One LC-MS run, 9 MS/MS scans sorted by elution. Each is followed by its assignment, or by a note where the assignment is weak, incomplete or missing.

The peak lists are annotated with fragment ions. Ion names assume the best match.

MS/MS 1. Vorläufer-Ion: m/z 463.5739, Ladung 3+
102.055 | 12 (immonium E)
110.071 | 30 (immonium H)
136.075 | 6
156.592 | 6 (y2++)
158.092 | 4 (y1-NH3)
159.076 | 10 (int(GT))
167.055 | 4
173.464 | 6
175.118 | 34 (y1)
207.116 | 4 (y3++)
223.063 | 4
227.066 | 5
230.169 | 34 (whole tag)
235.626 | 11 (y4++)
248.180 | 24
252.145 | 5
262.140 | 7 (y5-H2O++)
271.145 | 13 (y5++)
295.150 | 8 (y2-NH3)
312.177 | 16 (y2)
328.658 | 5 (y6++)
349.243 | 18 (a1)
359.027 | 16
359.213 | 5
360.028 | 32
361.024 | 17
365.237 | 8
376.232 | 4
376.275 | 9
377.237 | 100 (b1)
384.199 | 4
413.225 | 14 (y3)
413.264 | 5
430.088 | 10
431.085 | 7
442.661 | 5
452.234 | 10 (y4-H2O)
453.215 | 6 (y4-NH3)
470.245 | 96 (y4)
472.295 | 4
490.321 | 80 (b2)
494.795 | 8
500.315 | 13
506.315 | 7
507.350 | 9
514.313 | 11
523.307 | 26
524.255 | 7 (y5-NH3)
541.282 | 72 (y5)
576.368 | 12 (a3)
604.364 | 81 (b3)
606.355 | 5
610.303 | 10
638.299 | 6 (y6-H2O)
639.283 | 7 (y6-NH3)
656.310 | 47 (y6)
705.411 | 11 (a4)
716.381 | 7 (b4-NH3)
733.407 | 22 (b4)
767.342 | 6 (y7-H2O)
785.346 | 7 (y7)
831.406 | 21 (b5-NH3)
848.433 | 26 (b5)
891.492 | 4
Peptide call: [+229.1629]-FLNEN[+0.9840]AGTHR, 0.99
Calculated mass: 1387.7047 Da
Precursor mass error: -3.5 ppm
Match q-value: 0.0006
Organism: Chaetomium thermophilum
Order not fixed by the main ion series: none

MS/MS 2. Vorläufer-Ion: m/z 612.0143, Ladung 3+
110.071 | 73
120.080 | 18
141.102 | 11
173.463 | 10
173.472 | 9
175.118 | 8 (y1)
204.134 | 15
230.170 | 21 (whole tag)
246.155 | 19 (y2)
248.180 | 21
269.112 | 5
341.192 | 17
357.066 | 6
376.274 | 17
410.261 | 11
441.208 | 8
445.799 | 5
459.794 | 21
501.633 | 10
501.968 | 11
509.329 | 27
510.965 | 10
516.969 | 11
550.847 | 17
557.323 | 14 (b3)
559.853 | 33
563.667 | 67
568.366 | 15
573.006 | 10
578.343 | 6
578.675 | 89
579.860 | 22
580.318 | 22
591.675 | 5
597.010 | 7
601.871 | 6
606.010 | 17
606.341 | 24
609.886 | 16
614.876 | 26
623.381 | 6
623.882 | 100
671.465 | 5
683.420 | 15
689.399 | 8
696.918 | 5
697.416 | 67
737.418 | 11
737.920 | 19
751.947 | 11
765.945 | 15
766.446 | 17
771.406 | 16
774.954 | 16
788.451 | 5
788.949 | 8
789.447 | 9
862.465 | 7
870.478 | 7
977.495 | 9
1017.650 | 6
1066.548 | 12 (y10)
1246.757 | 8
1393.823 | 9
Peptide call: [+229.1629]-AQQPIPPTIAPDEAR as its M+1 isotope, 0.45; [+229.1629]-PDNDK[+229.1629]TNTNK[+229.1629], 0.05; anything else, 0.50

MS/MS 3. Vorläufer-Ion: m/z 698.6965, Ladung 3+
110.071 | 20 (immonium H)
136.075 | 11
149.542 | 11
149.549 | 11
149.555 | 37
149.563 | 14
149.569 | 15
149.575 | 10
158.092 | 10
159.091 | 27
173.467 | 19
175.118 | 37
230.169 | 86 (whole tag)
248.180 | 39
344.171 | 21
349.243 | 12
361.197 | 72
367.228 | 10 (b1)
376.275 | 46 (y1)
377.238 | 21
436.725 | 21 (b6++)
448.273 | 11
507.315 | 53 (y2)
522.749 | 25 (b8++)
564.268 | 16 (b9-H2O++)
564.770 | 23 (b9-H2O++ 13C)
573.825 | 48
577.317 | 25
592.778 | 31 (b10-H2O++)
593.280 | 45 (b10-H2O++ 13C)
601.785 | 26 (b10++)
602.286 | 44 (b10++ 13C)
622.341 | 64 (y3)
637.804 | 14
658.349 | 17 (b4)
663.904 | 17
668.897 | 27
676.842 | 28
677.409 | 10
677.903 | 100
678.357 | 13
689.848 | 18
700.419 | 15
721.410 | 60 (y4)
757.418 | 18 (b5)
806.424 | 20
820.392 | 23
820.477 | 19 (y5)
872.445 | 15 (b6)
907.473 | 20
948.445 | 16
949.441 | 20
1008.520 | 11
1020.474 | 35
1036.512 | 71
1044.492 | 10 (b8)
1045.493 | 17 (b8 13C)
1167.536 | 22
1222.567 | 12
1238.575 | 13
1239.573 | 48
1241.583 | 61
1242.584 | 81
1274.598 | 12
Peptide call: [+229.1629]-HSFGVN[+0.9840]GDTGAVVDMK[+229.1629] as its M+1 isotope, 0.90
Calculated mass: 2092.0665 Da
Organism: Chaetomium thermophilum
Order not fixed by the main ion series: S2-G4, G7-D8, T9-G10

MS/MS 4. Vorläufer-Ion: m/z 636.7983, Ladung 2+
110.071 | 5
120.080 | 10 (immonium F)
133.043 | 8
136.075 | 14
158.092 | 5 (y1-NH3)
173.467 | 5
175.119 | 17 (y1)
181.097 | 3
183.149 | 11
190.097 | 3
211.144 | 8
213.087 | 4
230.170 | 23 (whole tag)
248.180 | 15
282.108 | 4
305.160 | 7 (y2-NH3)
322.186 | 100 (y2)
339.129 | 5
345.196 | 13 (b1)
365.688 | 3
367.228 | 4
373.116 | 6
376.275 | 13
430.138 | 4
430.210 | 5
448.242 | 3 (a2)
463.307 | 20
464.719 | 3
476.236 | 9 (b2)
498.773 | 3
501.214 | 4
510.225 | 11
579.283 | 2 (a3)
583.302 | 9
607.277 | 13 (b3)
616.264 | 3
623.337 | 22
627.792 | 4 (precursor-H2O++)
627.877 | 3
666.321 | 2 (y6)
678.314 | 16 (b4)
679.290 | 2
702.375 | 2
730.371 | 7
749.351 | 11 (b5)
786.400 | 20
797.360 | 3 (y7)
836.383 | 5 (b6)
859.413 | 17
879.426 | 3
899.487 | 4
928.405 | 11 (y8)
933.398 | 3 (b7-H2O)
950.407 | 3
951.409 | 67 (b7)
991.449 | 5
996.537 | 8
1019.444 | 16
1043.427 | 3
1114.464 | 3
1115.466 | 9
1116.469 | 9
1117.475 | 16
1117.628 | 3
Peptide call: [+229.1629]-N[+0.9840]MMAASDFR, 0.99
Calculated mass: 1271.5841 Da
Precursor mass error: -1.6 ppm
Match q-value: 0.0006
Organism: Chaetomium thermophilum
Order not fixed by the main ion series: none

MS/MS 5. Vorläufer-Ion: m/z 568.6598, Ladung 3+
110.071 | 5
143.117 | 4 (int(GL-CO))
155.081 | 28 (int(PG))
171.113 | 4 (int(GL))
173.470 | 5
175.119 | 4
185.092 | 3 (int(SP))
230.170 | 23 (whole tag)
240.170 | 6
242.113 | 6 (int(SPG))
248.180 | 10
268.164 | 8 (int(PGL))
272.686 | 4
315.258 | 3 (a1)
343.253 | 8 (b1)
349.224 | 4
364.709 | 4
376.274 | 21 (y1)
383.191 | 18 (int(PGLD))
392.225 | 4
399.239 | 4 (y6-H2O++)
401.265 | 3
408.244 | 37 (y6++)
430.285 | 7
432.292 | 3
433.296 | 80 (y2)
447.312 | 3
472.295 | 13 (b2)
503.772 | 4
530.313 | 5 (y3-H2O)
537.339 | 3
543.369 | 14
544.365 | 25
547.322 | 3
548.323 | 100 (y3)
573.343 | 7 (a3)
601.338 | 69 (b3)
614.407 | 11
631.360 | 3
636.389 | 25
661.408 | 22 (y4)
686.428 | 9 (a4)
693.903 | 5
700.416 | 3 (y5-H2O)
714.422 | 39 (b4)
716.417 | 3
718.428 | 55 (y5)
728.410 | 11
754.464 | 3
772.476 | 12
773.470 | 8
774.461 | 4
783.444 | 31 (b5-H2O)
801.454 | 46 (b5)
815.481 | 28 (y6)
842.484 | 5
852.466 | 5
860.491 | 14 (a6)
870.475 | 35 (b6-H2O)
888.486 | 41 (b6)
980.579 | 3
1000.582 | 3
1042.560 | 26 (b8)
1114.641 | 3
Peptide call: [+229.1629]-LEEISSPGLDGK[+229.1629] as its M+1 isotope, 0.99
Calculated mass: 1701.9555 Da
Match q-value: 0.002
Organism: Chaetomium thermophilum
Order not fixed by the main ion series: none

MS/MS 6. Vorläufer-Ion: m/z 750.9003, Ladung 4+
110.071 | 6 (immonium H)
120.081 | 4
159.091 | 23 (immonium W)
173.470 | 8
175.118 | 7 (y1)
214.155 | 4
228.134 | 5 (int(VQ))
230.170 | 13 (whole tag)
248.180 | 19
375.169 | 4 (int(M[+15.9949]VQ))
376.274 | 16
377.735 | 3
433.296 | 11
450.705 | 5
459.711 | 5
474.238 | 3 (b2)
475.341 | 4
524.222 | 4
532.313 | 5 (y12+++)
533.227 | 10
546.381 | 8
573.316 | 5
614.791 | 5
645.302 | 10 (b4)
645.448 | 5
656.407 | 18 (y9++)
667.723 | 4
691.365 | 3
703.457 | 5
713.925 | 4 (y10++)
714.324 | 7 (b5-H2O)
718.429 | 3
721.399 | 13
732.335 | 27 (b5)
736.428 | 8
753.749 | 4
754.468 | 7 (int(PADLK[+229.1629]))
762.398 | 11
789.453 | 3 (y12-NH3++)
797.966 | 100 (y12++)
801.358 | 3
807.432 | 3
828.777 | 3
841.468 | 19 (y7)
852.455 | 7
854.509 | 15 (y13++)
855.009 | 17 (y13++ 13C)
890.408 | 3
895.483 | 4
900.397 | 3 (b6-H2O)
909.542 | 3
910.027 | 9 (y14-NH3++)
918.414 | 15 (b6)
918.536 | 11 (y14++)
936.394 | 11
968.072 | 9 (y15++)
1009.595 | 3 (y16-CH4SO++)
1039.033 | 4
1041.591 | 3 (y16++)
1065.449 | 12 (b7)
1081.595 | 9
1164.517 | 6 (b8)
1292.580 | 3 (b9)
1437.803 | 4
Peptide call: [+229.1629]-EN[+0.9840]GNSWM[+15.9949]VQIPADLK[+229.1629]PGHYVLR as its M+1 isotope, 0.90
Calculated mass: 2998.5741 Da
Organism: Chaetomium thermophilum
Order not fixed by the main ion series: E1-N2, G3-N4, P11-A12, L14-K15, P16-L21

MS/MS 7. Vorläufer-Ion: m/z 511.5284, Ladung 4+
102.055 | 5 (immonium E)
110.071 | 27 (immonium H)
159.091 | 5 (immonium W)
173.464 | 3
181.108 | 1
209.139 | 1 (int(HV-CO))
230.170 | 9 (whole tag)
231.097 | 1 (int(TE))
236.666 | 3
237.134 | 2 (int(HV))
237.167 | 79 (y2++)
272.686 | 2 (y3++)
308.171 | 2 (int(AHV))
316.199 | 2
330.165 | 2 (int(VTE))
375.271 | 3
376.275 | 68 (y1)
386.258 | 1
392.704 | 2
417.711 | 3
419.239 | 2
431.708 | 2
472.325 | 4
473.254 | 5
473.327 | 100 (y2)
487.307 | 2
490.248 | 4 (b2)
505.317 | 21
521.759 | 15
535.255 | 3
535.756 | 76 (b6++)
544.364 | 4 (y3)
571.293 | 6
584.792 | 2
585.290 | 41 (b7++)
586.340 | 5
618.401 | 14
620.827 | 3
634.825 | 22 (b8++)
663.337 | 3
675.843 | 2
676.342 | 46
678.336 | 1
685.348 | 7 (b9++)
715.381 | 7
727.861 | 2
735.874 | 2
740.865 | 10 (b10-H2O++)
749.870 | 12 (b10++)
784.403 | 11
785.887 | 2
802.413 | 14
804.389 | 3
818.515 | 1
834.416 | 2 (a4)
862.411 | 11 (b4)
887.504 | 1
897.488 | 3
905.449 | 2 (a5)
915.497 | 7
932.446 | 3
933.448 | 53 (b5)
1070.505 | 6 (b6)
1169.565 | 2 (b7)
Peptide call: [+229.1629]-MEWWAHVVTEAPK[+229.1629] as its M+1 isotope, 0.99
Calculated mass: 2041.0861 Da
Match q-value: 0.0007
Organism: Chaetomium thermophilum
Order not fixed by the main ion series: M1-E2

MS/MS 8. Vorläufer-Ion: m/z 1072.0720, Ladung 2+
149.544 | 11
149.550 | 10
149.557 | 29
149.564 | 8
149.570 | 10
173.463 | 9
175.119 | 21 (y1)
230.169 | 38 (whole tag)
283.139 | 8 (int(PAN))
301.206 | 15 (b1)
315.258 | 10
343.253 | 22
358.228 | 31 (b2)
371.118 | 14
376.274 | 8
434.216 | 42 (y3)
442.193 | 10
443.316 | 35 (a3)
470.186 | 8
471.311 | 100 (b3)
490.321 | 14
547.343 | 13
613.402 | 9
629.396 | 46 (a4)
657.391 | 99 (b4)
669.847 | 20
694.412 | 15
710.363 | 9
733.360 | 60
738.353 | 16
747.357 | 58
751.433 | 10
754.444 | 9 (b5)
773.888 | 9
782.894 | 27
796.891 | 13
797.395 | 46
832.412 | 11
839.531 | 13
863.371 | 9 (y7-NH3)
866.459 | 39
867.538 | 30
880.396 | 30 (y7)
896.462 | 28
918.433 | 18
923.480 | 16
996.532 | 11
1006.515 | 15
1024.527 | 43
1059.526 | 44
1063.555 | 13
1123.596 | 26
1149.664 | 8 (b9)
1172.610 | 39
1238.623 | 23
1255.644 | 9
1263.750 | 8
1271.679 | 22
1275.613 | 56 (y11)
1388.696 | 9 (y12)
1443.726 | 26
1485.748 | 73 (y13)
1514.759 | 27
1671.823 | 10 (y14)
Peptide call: [+229.1629]-AGLWPLPANLPFSDVC[+57.0215]R as its M+1 isotope, 0.99
Calculated mass: 2141.1295 Da
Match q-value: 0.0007
Organism: Chaetomium thermophilum
Order not fixed by the main ion series: P7-N9, P11-D14, V15-C16

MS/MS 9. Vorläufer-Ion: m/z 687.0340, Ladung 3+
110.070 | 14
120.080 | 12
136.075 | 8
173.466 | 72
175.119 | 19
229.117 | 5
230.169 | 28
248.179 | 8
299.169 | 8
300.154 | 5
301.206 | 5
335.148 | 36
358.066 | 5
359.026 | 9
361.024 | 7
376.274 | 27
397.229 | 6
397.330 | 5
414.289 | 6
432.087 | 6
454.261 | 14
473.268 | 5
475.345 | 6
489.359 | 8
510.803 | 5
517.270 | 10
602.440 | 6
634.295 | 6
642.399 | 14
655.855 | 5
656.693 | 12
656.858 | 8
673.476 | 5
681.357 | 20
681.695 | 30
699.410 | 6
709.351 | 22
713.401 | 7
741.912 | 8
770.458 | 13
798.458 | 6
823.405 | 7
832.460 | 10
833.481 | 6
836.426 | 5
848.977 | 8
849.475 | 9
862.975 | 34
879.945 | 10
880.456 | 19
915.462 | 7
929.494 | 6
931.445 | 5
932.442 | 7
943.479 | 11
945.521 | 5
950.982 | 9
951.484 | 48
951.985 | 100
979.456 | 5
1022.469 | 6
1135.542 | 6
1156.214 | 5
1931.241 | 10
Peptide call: not identified

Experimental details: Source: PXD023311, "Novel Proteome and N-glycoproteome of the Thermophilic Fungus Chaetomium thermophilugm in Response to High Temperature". Sample: Thermochaetoides thermophila. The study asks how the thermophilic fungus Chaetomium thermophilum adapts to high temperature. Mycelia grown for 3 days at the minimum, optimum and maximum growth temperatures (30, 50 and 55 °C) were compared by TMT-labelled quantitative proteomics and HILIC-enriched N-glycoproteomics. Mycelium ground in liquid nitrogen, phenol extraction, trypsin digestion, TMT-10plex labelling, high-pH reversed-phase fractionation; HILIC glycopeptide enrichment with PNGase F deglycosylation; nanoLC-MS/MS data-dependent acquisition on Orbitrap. Sample conditions: strain: CGMCC 3.17990; material: mycelium; medium: CCM medium; time: 3 days growth; temperature: 30, 50 and 55 °C mixed in one TMT set; fraction: 12. The protein sample was treated with trypsin for digestion. Acquisition details: instrument Q Exactive Plus, fragmentation HCD.